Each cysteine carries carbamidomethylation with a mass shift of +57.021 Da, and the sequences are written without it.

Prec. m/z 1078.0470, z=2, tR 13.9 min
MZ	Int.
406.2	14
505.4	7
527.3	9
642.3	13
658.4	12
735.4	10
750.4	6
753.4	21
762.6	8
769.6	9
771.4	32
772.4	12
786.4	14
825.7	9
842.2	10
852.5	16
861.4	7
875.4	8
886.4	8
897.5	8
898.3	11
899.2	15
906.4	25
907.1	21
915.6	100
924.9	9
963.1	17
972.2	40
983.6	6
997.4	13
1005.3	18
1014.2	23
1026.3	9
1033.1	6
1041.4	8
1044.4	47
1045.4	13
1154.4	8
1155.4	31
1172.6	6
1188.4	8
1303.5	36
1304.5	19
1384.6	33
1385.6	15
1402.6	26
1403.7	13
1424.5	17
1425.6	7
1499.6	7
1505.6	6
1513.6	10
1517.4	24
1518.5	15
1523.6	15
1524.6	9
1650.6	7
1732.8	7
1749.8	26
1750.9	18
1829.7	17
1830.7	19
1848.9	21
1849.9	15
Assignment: VLLPSKDVMQGTDEHVVCK (confident)
PTMs: only the fixed ones | Chemical formula: C92H155N25O30S2 | Cleavages seen: 12 of 18 | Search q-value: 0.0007 | Neutral mass: 2154.079 Da
Ion assignments:
y(3)	406.2
y(4)	505.4
y(5)	642.3
b(7)-H2O	735.4
y(13)-H2O(2+)	750.4
b(7)	753.4
y(6)	771.4
y(6) iso1	772.4
b(8)	852.5
b(16)(2+)	875.4
y(7)	886.4
y(16)-H2O(2+)	906.4
y(16)(2+)	915.6
b(17)(2+)	924.9
y(17)-H2O(2+)	963.1
y(17)(2+)	972.2
b(9)	983.6
y(9)	1044.4
y(9) iso1	1045.4
y(10)-H2O	1154.4
y(10)-NH3	1155.4
y(10)	1172.6
y(11)	1303.5
y(11) iso1	1304.5
b(13)	1384.6
b(13) iso1	1385.6
y(12)	1402.6
y(12) iso1	1403.7
y(13)-H2O	1499.6
b(14)	1513.6
b(15)	1650.6
b(16)	1749.8
b(16) iso1	1750.9
y(16)	1829.7
y(16) iso1	1830.7
b(17)	1848.9
b(17) iso1	1849.9

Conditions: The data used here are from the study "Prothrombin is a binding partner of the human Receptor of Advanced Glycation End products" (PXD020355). The sample analysed here came from Homo sapiens. Sample details: material: plasma; extract: pull-down eluate, SDS-PAGE gel band, trypsin and chymotrypsin in-gel digest; fraction: gel spot 63. enzyme=trypsin. Tandem mass spectra were obtained on LTQ Orbitrap by means of CID fragmentation. Expect fragment mass errors of up to 0.5 m/z.